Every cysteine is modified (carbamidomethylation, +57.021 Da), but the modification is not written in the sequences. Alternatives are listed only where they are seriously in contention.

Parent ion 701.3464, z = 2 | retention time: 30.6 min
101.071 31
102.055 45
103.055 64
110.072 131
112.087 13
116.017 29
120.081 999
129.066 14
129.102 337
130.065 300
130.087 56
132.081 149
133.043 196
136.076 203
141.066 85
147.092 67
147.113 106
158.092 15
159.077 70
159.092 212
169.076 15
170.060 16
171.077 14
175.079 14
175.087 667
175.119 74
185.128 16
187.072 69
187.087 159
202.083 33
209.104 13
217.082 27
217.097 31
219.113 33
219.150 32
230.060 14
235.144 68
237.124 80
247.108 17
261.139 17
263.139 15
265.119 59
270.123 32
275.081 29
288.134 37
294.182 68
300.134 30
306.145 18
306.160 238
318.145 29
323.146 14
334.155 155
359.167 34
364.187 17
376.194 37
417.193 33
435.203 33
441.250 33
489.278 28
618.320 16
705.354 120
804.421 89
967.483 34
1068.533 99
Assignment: FWTYVSEINSR
Confidence: almost certain, 98%
Mods: none; Intensity explained: 49%; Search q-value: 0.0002; Observed mass: 1400.678 Da
What each peak is: 120.08: imm(F), 306.16: a2+, 159.09: imm(W), 136.08: imm(Y), 334.16: b2+, 705.35: y6+, 1068.53: y9+, 804.42: y7+, 237.12: int(TY-CO), 175.12: y1+, 235.14: int(YV-CO), 265.12: int(TY), 102.06: imm(E), 288.13: int(WT), 376.19: y3+, 359.17: y3-NH3+, 967.48: y8+, 417.19: b3-H2O+, 435.20: b3+, 202.08: int(NS), 270.12: int(WT-H2O), 489.28: y4+, 217.08: int(SE), 247.11: int(TY-H2O), 364.19: int(TYV), 618.32: y5+, 263.14: int(YV), 158.09: y1-NH3+, 112.09: imm(R-NH3)

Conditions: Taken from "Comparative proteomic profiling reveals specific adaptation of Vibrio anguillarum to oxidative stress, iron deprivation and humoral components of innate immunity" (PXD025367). Sample details: organism: Vibrio anguillarum. The proteins were cleaved with trypsin. Spectra were recorded on Q Exactive using HCD fragmentation.